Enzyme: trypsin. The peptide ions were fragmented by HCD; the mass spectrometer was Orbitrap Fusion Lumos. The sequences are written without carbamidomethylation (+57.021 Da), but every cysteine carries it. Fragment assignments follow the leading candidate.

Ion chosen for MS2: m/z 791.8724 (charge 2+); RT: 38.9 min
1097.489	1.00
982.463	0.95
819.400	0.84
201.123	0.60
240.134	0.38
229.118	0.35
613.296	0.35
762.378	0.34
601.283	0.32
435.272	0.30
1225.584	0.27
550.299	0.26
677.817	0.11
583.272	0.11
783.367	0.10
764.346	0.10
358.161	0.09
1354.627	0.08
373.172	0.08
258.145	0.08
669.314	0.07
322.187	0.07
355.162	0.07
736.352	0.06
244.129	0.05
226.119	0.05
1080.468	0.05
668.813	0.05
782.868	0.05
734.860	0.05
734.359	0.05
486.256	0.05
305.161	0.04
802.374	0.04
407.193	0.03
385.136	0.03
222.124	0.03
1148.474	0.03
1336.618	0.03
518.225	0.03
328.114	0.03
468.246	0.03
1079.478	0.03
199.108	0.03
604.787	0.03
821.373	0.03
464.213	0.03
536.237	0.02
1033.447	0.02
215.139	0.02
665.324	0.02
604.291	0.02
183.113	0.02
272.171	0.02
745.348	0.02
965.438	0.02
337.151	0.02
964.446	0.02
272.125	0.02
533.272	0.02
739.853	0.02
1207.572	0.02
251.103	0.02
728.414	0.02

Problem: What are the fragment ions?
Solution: [(1097.489, "y9"), (982.463, "y8"), (819.400, "y7"), (201.123, "a2"), (240.134, "internal-EK-18"), (229.118, "b2"), (613.296, "y10^2"), (762.378, "y6"), (601.283, "b5"), (435.272, "y3"), (1225.584, "y10"), (550.299, "y4"), (677.817, "y11^2"), (583.272, "b5-18"), (783.367, "precursor-17^2"), (764.346, "b6"), (358.161, "b3"), (1354.627, "y11"), (373.172, "internal-EKD"), (258.145, "internal-EK"), (669.314, "y11-18^2+i"), (322.187, "y2"), (355.162, "internal-EKD-18"), (736.352, "a6"), (244.129, "internal-KD"), (1080.468, "y9-17"), (668.813, "y11-18^2"), (782.868, "precursor-18^2"), (734.860, "y12^2+i"), (734.359, "y12^2"), (486.256, "b4"), (305.161, "y2-17"), (802.374, "y7-17"), (407.193, "internal-KDY"), (385.136, "internal-GPDD"), (1148.474, "b10"), (1336.618, "y11-18"), (328.114, "internal-PDD"), (468.246, "b4-18"), (1079.478, "y9-18"), (604.787, "y10-17^2"), (821.373, "b7"), (464.213, "internal-KDYG"), (536.237, "internal-EKDY"), (1033.447, "b9"), (665.324, "y5"), (604.291, "y10-18^2"), (745.348, "y6-17"), (965.438, "y8-17"), (964.446, "y8-18"), (533.272, "y4-17"), (1207.572, "y10-18")]

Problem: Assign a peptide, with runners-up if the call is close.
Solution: DLEKDYGPDDIFR
ID confidence: near certain, 99%

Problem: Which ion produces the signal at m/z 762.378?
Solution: At m/z 762.378 the ion is y6, which denotes the last 6 residues (PDDIFR), charge 1+.